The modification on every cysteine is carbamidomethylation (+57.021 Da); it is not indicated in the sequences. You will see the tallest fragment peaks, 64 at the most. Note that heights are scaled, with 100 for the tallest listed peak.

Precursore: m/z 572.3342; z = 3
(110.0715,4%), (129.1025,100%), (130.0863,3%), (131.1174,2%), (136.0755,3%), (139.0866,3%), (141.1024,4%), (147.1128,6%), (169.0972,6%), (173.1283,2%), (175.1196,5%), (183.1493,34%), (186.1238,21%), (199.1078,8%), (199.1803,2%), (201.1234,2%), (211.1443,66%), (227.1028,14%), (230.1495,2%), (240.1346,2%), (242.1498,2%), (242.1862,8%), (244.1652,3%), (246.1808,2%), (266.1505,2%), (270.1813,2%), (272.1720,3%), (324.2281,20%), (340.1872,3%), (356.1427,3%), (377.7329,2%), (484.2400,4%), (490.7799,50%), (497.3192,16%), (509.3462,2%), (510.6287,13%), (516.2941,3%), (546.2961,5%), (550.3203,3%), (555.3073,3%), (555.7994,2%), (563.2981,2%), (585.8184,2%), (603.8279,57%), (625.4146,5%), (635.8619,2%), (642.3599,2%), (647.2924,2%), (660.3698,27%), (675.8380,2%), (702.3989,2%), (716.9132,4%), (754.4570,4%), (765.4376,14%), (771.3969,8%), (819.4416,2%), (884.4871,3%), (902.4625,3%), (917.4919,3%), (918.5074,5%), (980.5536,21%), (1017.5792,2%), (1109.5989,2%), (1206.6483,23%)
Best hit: GKPLLPEPEEKPKPR
Conf.: 0.99
PTMs: none
Calculated monoisotopic mass: 1713.9778 Da
Error: +1.8 ppm
Bonds covered: 11 of 14
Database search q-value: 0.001
Protein's organism: Homo sapiens
Measured neutral mass: 1713.981 Da
Termini: one end was not made by the enzyme
Peak annotations:
m/z 211.1443: internal-PL
m/z 603.8279: y10(2+)
m/z 490.7799: y8(2+)
m/z 183.1493: internal-PL-28
m/z 660.3698: y11(2+)
m/z 1206.6483: y10
m/z 980.5536: y8
m/z 186.1238: b2
m/z 324.2281: internal-PLL
m/z 497.3192: y4
m/z 227.1028: internal-PE
m/z 765.4376: y13(2+)
m/z 510.6287: y13(3+)
m/z 199.1078: internal-PE-28
m/z 169.0972: b2-17
m/z 625.4146: y5
m/z 546.2961: y9-18(2+)
m/z 175.1196: y1
m/z 754.4570: y6
m/z 716.9132: y12(2+)
m/z 484.2400: internal-PEEK
m/z 555.3073: y9(2+)
m/z 272.1720: y2
m/z 550.3203: internal-PLLPE
m/z 340.1872: internal-LPE
m/z 356.1427: internal-EPE
m/z 1109.5989: y9
m/z 377.7329: y6(2+)
m/z 509.3462: b5
m/z 266.1505: b3-17

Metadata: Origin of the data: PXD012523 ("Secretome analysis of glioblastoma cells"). The specimen is from Homo sapiens. Experimental condition: strain: LN308 glioblastoma cell line; material: conditioned medium (secretome); medium: serum-free DMEM; extract: ethanol-precipitated proteins, tryptic digest. Digestion protease: trypsin. Spectra were acquired by HCD fragmentation; the instrument was Q Exactive.